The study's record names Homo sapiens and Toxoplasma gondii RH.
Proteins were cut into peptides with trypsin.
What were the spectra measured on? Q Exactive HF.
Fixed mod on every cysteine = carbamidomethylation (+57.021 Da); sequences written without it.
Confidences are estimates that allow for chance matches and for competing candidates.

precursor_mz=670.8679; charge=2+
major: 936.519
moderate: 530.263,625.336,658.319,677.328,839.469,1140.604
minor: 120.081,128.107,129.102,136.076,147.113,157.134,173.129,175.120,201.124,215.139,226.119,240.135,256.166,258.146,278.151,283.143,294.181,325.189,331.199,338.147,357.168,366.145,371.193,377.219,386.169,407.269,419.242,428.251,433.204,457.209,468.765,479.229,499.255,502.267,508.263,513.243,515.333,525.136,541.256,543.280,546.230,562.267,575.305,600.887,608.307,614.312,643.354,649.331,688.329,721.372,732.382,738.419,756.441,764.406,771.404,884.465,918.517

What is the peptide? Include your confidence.
- VTGFPTIW(+31.99)FIK	probable, 90%

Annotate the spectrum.
| m/z | ion |
|---|---|
| 120.081 | immonium F |
| 129.102 | y(1)-H2O |
| 147.113 | y(1) |
| 173.129 | a(2) |
| 201.124 | b(2) |
| 215.139 | int. TI |
| 240.135 | b(3)-H2O |
| 258.146 | b(3) |
| 366.145 | int. W(+31.99)F |
| 407.269 | y(3) |
| 468.765 | y(7)(2+) |
| 479.229 | int. IW(+31.99)F |
| 502.267 | b(5) |
| 530.263 | int. PTIW(+31.99) |
| 608.307 | y(4)-NH3 |
| 625.336 | y(4) |
| 677.328 | int. PTIW(+31.99)F |
| 738.419 | y(5) |
| 839.469 | y(6) |
| 918.517 | y(7)-H2O |
| 936.519 | y(7) |
| 1140.604 | y(9) |